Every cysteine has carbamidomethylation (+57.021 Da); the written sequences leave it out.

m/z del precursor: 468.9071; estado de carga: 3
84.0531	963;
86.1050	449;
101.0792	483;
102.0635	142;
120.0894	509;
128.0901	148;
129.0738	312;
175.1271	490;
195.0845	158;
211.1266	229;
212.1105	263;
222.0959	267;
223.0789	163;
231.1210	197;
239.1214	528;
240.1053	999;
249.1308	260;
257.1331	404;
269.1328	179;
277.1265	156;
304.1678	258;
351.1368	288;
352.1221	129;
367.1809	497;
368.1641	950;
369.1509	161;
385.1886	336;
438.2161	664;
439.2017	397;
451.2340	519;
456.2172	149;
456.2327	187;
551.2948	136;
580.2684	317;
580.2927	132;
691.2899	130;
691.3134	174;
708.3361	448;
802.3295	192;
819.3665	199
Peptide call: QQQALQQEFER
Posterior probability: 0.99
Modifications: none
Chemical formula: C59H93N19O21
Precursor mass error: +14.3 ppm
Explained intensity: 55%
Cleavages seen: 8 of 10
Order not shown by the fragments: L5-Q6
Identified fragments:
84.0531	963 n/a;
86.1050	449 n/a;
101.0792	483 n/a;
102.0635	142 n/a;
120.0894	509 n/a;
128.0901	148 n/a;
129.0738	312 n/a;
175.1271	490 y1;
195.0845	158 n/a;
211.1266	229 n/a;
212.1105	263 n/a;
222.0959	267 n/a;
223.0789	163 n/a;
231.1210	197 n/a;
239.1214	528 b2-H2O;
240.1053	999 b2-NH3;
249.1308	260 n/a;
257.1331	404 b2;
269.1328	179 n/a;
277.1265	156 n/a;
304.1678	258 y2;
351.1368	288 n/a;
352.1221	129 n/a;
367.1809	497 b3-H2O;
368.1641	950 b3-NH3;
369.1509	161 n/a;
385.1886	336 b3;
438.2161	664 b4-H2O;
439.2017	397 b4-NH3;
451.2340	519 y3;
456.2172	149 b4;
456.2327	187 n/a;
551.2948	136 b5-H2O;
580.2684	317 y4;
580.2927	132 n/a;
691.2899	130 n/a;
691.3134	174 y5-NH3;
708.3361	448 y5;
802.3295	192 n/a;
819.3665	199 y6-NH3

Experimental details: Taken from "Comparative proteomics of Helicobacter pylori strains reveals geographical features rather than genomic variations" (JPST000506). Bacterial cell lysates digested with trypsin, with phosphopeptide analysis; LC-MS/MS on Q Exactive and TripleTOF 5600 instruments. Sample details: organism: Helicobacter pylori. Digestion protease: trypsin.